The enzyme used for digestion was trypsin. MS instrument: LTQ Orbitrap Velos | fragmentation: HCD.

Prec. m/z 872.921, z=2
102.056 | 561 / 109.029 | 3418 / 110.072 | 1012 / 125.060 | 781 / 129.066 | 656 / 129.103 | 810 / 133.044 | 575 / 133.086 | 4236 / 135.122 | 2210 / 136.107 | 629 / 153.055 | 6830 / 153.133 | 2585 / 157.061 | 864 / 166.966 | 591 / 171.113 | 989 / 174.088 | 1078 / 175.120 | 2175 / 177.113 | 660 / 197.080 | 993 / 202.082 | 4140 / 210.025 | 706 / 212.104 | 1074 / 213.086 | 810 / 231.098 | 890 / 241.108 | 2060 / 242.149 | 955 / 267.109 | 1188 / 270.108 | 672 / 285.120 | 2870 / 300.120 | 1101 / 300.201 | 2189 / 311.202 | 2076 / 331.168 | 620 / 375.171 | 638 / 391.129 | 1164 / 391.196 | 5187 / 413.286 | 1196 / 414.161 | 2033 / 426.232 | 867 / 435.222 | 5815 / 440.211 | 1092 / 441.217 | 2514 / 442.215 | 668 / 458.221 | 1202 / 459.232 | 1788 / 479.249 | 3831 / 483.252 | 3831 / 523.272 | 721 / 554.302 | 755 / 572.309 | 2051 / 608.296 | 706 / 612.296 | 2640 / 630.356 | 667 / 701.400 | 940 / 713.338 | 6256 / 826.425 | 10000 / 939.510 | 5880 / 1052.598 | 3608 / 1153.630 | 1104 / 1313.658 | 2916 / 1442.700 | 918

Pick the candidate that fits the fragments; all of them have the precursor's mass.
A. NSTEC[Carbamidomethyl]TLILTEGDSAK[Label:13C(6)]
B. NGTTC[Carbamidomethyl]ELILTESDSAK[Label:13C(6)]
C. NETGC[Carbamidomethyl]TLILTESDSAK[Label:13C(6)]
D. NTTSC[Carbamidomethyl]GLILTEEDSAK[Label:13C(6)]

Selected: A, NSTEC[Carbamidomethyl]TLILTEGDSAK[Label:13C(6)]. The b and y ion matches total 13 for A, 3 for B, 3 for C and 3 for D.

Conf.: firm
Ions assigned: 102.056 (imm. E), 133.044 (imm. C(cam)), 135.122 (y1-H2O), 136.107 (y1-NH3), 153.133 (y1), 174.088 (a2), 202.082 (b2), 213.086 (int(TE-H2O)), 231.098 (int(TE)), 285.120 (b3-H2O), 311.202 (y3), 375.171 (int(C[Carbamidomethyl]TL)), 391.129 (int(TEC[Carbamidomethyl])), 414.161 (b4-H2O), 426.232 (y4), 483.252 (y5), 612.296 (y6), 713.338 (y7), 826.425 (y8), 939.510 (y9), 1052.598 (y10), 1153.630 (y11), 1313.658 (y12), 1442.700 (y13)